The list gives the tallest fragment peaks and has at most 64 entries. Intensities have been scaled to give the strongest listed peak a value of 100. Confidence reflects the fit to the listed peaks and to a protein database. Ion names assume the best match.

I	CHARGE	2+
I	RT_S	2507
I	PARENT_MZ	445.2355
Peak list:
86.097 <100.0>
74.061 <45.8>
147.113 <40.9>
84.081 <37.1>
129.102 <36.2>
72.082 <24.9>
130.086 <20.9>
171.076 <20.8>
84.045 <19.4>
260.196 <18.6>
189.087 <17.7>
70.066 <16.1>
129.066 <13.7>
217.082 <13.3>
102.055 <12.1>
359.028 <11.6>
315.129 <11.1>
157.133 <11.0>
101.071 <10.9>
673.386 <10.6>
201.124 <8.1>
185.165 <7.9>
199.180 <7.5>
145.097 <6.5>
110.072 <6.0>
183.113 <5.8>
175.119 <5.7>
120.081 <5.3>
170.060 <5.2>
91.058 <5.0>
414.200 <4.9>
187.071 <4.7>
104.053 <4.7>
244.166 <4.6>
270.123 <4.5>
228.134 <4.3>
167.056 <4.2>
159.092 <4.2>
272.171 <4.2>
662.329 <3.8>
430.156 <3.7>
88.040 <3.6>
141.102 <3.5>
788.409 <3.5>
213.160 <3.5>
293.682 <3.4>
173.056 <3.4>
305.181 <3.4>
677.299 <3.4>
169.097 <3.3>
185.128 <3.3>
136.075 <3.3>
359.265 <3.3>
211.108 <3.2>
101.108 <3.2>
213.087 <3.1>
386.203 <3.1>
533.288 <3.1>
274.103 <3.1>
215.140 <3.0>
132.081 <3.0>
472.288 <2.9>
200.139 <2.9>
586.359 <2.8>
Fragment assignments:
Imm-L/I	86.097
a1	74.061
y1	147.113
Imm-K-NH3	84.081
y1-H2O	129.102
Imm-V	72.082
y1-NH3	130.086
Imm-E-H2O	84.045
y2	260.196
a2	189.087
b2	217.082
Imm-E	102.055
int GEQ	315.129
Imm-Q	101.071
y6	673.386
int VL-CO	185.165
int GEQV	414.200
int GE	187.071
y4(2+)	244.166
int QV	228.134
int DGEQ	430.156
Imm-D	88.040
y7	788.409
int VL	213.160
int DG	173.056
y3	359.265
Imm-K	101.108
b3	274.103
int QV-CO	200.139
Peptide candidates: {"TDGEQVLK": "high"}
Formula: C37H64N10O15
Error: +1.3 ppm
Share of listed intensity explained: 70%
Bonds covered: 7 of 7
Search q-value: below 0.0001
Observed mass: 888.456 Da
Stretches of unproven order: none

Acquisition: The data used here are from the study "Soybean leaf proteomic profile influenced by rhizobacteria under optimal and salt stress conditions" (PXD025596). Source species: Glycine max. Experimental condition: material: leaf; setting: growth chamber, vermiculite; time: 28 days after planting. Protease for the digest: trypsin. Data were collected on Q Exactive HF.